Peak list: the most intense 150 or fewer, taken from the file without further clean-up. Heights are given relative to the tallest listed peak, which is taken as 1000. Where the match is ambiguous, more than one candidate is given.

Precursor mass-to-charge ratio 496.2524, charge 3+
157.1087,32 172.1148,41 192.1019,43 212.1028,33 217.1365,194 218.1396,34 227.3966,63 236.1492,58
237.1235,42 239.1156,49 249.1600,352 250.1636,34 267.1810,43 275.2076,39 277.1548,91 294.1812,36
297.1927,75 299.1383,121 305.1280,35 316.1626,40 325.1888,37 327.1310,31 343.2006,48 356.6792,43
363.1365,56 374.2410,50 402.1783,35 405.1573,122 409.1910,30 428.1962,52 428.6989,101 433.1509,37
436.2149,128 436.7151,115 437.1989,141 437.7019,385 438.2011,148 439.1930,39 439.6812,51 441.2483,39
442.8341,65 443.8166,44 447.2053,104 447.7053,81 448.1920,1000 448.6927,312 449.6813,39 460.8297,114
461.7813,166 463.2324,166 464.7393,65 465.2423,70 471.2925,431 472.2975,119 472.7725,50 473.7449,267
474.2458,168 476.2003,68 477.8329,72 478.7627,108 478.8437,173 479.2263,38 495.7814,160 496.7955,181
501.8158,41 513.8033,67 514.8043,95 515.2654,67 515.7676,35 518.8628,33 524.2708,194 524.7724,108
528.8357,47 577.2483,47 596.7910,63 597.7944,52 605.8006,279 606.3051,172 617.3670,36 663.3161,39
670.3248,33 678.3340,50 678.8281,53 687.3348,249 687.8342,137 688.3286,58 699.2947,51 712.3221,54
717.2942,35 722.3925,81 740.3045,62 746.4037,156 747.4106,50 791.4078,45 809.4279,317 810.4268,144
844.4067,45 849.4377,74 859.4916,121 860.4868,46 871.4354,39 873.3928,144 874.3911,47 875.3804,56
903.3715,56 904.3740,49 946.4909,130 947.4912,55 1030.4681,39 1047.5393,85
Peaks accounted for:
m/z 374.2410: y4
m/z 471.2925: y5 +P
m/z 236.1492: y5++
m/z 722.3925: y7 +NH
m/z 809.4279: y8 +S
m/z 946.4909: y9 +H
m/z 473.7449: y9++
m/z 1047.5393: y10 +T
m/z 524.2708: y10++
m/z 605.8006: y11++ +Y
m/z 687.3348: y12++ +Y
m/z 277.1548: b2 +IY
m/z 678.3340: b5 +YTH
m/z 791.4078: y8-H2O
m/z 464.7393: y9-H2O++
m/z 465.2423: y9-NH3++
m/z 515.2654: y10-H2O++
m/z 596.7910: y11-H2O++
m/z 678.8281: y12-NH3++
m/z 577.2483: b10-NH3++
m/z 249.1600: a2
m/z 212.1028: internal-PGG
m/z 325.1888: internal-PGGL
m/z 402.1783: internal-YTH
m/z 476.2003: internal-HSNH
m/z 250.1636: a2 M+1
m/z 472.2975: y5 M+1
m/z 474.2458: y9++ M+1
m/z 515.7676: y10-H2O++ M+1
m/z 524.7724: y10++ M+1
m/z 606.3051: y11++ M+1
m/z 687.8342: y12++ M+1
m/z 810.4268: y8 M+1
m/z 947.4912: y9 M+1
Candidate sequences: {"IYYTHSNHPGGLK": 0.99}
Chemical formula: C68H99N19O19 | Share of listed intensity explained: 38% | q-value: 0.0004 | Taxon: Streptococcus pneumoniae | Neutral mass: 1485.735 Da

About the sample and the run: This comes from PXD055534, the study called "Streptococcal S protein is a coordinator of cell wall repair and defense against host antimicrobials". The sample under study is from Streptococcus pneumoniae D39. Sample conditions: strain: D39; material: cell lysate; medium: C+Y medium; time: exponential phase (OD600 0.2); extract: GFP-Trap pull-down. Cleavage enzyme: trypsin. Measured on Orbitrap Exploris 480.